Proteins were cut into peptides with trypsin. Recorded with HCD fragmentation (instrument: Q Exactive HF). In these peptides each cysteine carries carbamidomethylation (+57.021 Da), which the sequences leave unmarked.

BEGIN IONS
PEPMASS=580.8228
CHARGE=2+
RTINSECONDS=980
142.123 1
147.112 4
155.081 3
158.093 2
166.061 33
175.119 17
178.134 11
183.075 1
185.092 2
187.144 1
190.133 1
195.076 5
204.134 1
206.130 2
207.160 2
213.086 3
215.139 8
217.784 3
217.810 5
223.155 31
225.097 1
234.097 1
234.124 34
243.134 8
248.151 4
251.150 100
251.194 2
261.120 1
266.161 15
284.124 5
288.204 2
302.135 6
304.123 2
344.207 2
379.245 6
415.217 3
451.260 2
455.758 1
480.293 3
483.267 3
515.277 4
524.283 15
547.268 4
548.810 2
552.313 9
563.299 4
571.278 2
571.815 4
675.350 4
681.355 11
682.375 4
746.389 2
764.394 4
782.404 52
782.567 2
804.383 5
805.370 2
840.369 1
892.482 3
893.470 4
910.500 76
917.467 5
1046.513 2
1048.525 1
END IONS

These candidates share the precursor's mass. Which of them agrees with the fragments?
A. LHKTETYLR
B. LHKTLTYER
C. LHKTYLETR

A fits best. Count of matched b and y ions: 11 for A, 9 for B and 9 for C.

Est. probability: 0.99
Matched peaks:
- y1-NH3, 158.093
- y1, 175.119
- a2, 223.155
- b2, 251.150
- int(HK), 266.161
- y2, 288.204
- b3, 379.245
- y7²⁺, 455.758
- b4, 480.293
- y8-H2O²⁺, 515.277
- y8²⁺, 524.283
- y4, 552.313
- p-H2O²⁺, 571.815
- y5, 681.355
- y6-H2O, 764.394
- y6, 782.404
- y7-H2O, 892.482
- y7-NH3, 893.470
- y7, 910.500